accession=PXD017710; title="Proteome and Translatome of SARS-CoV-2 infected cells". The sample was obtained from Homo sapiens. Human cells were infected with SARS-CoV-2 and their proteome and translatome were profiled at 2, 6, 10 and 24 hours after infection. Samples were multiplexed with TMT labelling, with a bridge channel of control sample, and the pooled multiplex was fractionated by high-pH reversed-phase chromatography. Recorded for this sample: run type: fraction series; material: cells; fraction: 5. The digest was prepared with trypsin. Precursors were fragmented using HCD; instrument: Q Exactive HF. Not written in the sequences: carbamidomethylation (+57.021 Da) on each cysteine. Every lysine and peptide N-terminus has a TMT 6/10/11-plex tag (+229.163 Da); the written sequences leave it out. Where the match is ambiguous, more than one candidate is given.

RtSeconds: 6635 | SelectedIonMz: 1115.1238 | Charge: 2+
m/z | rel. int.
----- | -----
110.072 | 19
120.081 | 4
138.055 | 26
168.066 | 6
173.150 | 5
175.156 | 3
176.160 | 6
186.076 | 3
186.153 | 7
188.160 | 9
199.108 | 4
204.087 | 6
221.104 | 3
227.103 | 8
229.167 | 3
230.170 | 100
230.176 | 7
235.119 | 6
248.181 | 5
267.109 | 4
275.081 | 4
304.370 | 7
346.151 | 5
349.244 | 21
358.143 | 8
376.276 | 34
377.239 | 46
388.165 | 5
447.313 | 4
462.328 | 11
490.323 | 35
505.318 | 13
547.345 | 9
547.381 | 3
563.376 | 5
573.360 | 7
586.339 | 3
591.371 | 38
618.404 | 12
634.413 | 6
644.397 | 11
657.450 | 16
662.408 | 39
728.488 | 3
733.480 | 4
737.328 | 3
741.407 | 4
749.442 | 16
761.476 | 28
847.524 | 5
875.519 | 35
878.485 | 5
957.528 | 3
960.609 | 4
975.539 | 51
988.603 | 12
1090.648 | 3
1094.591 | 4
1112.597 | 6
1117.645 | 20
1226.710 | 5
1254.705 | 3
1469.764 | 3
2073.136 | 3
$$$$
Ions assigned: 110.072 immonium H; 120.081 immonium F; 199.108 internal-PE-CO; 227.103 internal-PE; 230.170 cleaved tag; 235.119 internal-HP; 267.109 internal-EH; 349.244 a1; 358.143 internal-PEM; 376.276 y1; 377.239 b1; 462.328 a2; 490.323 b2; 505.318 y2; 563.376 a3; 573.360 b3-H2O; 591.371 b3; 618.404 y3; 634.413 a4; 644.397 b4-H2O; 662.408 b4; 733.480 a5; 749.442 y4; 761.476 b5; 847.524 a6; 875.519 b6; 878.485 y5; 957.528 y6-H2O; 960.609 a7; 975.539 y6; 988.603 b7; 1094.591 y7-H2O; 1112.597 y7; 1117.645 b8; 1226.710 a9; 1254.705 b9
Proposed peptide: FLTAVNLEHPEMLEK (0.99)
Error: +2.2 ppm | Backbone bonds with an ion: 14 of 14 | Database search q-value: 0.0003 | From protein: Glutathione S-transferase kappa 1 (GSTK1, Q9Y2Q3) | Protein positions: 102-116 | Observed mass: 2228.233 Da